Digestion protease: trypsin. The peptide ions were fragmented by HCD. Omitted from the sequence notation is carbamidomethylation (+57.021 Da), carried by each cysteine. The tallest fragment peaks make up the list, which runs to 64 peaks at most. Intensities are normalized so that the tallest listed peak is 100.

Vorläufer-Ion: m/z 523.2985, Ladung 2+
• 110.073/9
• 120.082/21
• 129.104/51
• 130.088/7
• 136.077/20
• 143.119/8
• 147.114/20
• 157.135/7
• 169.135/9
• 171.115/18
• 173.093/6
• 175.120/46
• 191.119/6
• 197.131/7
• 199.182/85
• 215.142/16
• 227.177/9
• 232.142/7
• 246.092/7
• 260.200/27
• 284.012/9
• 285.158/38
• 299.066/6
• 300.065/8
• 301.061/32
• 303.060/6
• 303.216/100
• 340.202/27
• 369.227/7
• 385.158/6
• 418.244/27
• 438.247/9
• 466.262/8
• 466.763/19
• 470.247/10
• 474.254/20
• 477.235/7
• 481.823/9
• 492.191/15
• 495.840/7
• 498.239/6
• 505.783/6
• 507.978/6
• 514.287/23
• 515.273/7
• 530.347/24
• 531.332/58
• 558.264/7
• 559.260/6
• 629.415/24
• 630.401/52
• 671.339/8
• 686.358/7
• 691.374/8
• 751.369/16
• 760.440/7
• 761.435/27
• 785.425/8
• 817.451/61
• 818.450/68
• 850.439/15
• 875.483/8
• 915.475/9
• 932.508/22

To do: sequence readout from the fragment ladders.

Precursor: m/z 523.2985; charge: 2+; neutral mass: 1044.582 Da.

From the C-terminus, the y series, with water plus one proton (19.018) as its origin:
y1 175.120: +156.102 = R
y2 303.216: +128.096 = K
y3 418.244: +115.028 = tentatively D
y4 531.332: +113.088 = L/I
y5 630.401: +99.069 = V
y6 761.435: +131.034 = M
y7 875.483: +114.048 = N
y8 932.508: +57.025 = G
Last y -> MH+ (whole peptide): 113.08 = L/I

b series, N-terminal residue first, counted from a proton (1.007):
b2 171.115: +170.108 = a gap, perhaps A + V, or G + L/I
b3 285.158: +114.043 = N
b5 515.273: +230.115 = a gap, perhaps M + V

Combined: LGNMVL[115.028]KR. These steps give only the mass of each gap. I and L are not distinguished.

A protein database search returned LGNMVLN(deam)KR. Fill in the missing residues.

115.028: N(deam), 115.027 by calculation
Whole peptide: calculated 1044.575 Da, measured 1044.582.

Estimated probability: 0.99
Identified fragments: a2 143.119, b2 171.115, y1 175.120, b3 285.158, y2 303.216, y3 418.244, y7²⁺ 438.247, y8²⁺ 466.763, b5-NH3 498.239, p-H2O²⁺ 514.287, b5 515.273, y4 531.332, y5 630.401, y6 761.435, y7 875.483, y8-NH3 915.475, y8 932.508